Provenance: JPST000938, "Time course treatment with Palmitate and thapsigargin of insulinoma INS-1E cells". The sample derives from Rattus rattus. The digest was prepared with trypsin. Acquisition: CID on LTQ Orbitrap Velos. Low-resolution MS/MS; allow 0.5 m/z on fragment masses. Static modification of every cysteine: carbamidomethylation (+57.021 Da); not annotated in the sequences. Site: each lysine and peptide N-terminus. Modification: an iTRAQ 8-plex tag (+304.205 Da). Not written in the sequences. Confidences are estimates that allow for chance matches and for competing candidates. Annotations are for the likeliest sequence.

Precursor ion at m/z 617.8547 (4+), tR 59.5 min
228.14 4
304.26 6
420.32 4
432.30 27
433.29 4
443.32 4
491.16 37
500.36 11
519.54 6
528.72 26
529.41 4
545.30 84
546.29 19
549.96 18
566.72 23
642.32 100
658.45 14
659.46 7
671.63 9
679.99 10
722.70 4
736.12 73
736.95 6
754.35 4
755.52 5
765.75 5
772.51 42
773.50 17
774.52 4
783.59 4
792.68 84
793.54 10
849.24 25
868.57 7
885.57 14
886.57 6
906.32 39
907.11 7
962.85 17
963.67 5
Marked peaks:
m/z 304.26: y2
m/z 420.32: b1
m/z 432.30: y3
m/z 433.29: y3 M+1
m/z 443.32: y7++
m/z 545.30: y4
m/z 546.29: y4 M+1
m/z 549.96: b4++
m/z 658.45: y5
m/z 659.46: y5 M+1
m/z 671.63: b6++
m/z 736.12: b7++
m/z 755.52: y6-NH3
m/z 772.51: y6
m/z 773.50: y6 M+1
m/z 783.59: b8-H2O++
m/z 792.68: b8++
m/z 849.24: b9++
m/z 868.57: y7-NH3
m/z 885.57: y7
m/z 886.57: y7 M+1
m/z 906.32: b10++
m/z 962.85: b11++
Sequence: DFKVDQEIINIIQER, probability 99%
Modifications: only the fixed ones | Formula: C96[13C]14H182N28[15N]2O33 | Monoisotopic mass: 2467.3896 Da | Precursor mass error: +0.0 ppm | Explained intensity: 66% | Bonds covered: 10 of 14 | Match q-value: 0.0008 | Protein match: NADH dehydrogenase [ubiquinone] 1 beta subcomplex subunit 10 (Ndufb10, A6HCX0) | Location: 95-109 | Residues whose order the peaks leave open: F2-V4, D5-Q6, E14-R15